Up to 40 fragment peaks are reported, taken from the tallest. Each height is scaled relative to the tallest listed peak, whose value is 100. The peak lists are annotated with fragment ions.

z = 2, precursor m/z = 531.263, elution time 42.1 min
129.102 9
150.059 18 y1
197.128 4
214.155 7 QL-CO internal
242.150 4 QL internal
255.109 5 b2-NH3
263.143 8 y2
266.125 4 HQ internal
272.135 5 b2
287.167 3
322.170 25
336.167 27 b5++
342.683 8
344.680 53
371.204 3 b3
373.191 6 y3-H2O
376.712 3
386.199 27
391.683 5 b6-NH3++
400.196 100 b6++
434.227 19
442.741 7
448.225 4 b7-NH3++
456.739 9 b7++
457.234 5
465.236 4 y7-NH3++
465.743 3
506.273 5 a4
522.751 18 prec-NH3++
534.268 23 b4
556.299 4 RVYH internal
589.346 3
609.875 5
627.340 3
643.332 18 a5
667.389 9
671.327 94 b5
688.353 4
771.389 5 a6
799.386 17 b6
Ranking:
1. DRVYHQLM - confident, 99%
Share of listed intensity explained: 67%
Bonds covered: 6 of 7
Cleavage: one end was not made by the enzyme
Residues whose order the peaks leave open: D1-R2

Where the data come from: Digest: Asp-N. Acquired on Orbitrap Exploris 480 with HCD.